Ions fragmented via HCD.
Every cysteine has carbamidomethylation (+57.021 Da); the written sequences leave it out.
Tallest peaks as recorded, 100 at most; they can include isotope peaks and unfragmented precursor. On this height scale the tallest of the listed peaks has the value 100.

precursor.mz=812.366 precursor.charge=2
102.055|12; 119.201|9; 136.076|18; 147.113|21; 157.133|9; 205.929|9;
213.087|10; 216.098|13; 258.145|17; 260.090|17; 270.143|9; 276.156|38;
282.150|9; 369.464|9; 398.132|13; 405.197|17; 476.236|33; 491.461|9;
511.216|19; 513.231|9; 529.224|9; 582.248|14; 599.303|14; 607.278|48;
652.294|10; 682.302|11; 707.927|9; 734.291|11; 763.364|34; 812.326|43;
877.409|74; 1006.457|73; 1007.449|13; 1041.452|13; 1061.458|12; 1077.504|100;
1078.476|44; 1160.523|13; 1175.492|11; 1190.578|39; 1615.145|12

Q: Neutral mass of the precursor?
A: The calculation (m/z − 1.00728) × 2 returns 1622.717 Da.

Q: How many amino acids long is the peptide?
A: A total of 16 residues.

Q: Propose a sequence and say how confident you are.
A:
#1 SSDGSLAENGVMAEEK (confidence 0.99)

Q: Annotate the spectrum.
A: immonium E (102.055); y1 (147.113); y2-H2O (258.145); int(SDG) (260.090); y2 (276.156); y3 (405.197); y4 (476.236); b6-H2O (529.224); y5 (607.278); y7 (763.364); y8 (877.409); y9 (1006.457); y11 (1190.578)

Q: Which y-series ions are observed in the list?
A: y1, y2, y3, y4, y5, y7, y8, y9 and y11.

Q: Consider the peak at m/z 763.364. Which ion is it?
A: The peak at m/z 763.364 belongs to y7, i.e. the last 7 residues (GVMAEEK), charge 1+.

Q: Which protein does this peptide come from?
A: Constitutive coactivator of PPAR-gamma-like protein 1 (FAM120A, Q9NZB2), residues 1044 to 1059.